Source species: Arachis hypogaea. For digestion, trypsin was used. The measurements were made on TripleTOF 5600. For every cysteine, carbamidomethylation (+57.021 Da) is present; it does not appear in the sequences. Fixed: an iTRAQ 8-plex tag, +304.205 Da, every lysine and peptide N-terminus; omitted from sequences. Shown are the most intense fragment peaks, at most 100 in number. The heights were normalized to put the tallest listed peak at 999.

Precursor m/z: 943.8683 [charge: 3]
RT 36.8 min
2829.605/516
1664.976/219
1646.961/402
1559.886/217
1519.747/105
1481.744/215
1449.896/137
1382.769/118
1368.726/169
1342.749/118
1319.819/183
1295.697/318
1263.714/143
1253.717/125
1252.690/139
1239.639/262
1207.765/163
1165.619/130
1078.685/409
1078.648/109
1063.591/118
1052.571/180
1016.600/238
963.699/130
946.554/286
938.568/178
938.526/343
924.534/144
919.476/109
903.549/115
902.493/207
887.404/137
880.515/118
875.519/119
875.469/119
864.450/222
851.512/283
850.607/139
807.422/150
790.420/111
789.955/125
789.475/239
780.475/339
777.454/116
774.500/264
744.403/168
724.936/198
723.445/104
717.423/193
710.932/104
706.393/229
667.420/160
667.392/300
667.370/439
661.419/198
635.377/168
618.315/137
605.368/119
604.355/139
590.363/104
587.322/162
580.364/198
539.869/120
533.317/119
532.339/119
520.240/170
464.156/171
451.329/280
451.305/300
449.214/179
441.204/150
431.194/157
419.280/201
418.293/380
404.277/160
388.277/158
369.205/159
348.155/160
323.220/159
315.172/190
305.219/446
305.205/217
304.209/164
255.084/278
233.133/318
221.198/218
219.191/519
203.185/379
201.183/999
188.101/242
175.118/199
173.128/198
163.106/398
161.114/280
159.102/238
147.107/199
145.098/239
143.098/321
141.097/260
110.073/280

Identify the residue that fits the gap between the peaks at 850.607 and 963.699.
A gap of 113.092 fits leucine or isoleucine (L/I), residue mass 113.084.

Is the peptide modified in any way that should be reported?
Modifications to report: none.

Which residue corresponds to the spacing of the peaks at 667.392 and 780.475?
The gap amounts to 113.083; the matching residue is leucine or isoleucine (L/I) at residue mass 113.084.

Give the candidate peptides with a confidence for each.
IKIDELQESLNSAISEK
Estimated probability: 0.99
Alternative assignments: none close

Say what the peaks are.
1646.96 = b9-H2O | 418.29 = b1 | 780.48 = y4 | 667.39 = y3 | 946.55 = b11²⁺ | 851.51 = y5 | 789.48 = b8²⁺ | 1016.60 = b13-H2O²⁺ | 1664.98 = b9 | 724.94 = b7²⁺ | 580.36 = y2 | 1052.57 = y7 | 1207.77 = b5 | 850.61 = b2 | 1252.69 = y9 | 963.70 = b3 | 880.52 = b10-H2O²⁺

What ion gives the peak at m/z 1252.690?
That's y9 at m/z 1252.690, in other words the last 9 residues (SLNSAISEK), charge 1+.